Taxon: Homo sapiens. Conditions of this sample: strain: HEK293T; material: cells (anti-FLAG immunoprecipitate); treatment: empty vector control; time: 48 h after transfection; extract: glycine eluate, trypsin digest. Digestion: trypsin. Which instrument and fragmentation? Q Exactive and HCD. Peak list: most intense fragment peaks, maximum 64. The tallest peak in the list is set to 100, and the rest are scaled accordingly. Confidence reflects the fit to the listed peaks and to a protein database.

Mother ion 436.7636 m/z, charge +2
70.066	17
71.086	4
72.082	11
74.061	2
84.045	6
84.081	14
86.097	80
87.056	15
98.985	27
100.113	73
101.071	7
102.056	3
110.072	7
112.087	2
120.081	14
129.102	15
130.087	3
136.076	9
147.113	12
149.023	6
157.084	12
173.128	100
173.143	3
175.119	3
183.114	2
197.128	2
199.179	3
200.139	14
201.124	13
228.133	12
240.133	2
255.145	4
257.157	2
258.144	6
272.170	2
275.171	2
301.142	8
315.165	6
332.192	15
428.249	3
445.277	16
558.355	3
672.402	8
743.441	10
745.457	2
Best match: KADLAVQK (prob. 98%)
Modifications: none
Precursor mass error: -0.1 ppm
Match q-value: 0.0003
Observed mass: 871.513 Da
Order not fixed by the main ion series: K1-A2, A5-V6
Marked peaks: 147.11 = y1, 275.17 = y2, 445.28 = y4, 558.36 = y5, 200.14 = b2, 315.17 = b3, 428.25 = b4, 129.10 = y1-H2O, 130.09 = y1-NH3, 258.14 = y2-NH3, 183.11 = b2-NH3, 72.08 = imm(V), 84.05 = imm(Q-NH3), 84.08 = imm(K-NH3), 86.10 = imm(L/I), 101.07 = imm(Q)